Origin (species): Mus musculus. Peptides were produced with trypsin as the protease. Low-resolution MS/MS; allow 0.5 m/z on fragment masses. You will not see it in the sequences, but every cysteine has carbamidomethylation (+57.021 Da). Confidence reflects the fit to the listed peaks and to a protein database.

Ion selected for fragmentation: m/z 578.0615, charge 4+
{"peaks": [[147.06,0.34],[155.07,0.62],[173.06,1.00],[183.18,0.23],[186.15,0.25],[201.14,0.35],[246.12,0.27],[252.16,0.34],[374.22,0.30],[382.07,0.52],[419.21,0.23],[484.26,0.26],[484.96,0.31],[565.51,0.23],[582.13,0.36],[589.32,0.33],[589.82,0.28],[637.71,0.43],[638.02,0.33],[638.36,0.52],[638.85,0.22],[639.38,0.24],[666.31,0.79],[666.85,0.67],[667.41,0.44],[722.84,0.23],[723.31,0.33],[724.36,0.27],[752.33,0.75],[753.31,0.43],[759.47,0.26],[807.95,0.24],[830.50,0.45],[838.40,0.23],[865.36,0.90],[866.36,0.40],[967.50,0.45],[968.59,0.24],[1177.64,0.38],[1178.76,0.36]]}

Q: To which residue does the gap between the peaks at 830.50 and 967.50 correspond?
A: It works out to 137.00, which fits histidine (H) (residue mass 137.06).

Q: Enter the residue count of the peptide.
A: It has 22 residues.

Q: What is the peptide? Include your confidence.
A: AEDEHLGILGPPIHANVGDKVK
Posterior probability: 0.99

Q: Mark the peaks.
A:
- 147.06: y1
- 173.06: a2
- 201.14: b2
- 246.12: y2
- 374.22: y3
- 484.26: y9++
- 582.13: b5
- 589.32: y11++
- 638.36: y12++
- 666.31: y13++
- 723.31: y14++
- 752.33: b7
- 753.31: b7 isotope
- 759.47: y7
- 807.95: y16++
- 830.50: y8
- 865.36: b8
- 866.36: b8 isotope
- 967.50: y9
- 1177.64: y11

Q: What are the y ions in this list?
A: y1, y2, y3, y7, y8, y9, y11, y12, y13, y14 and y16.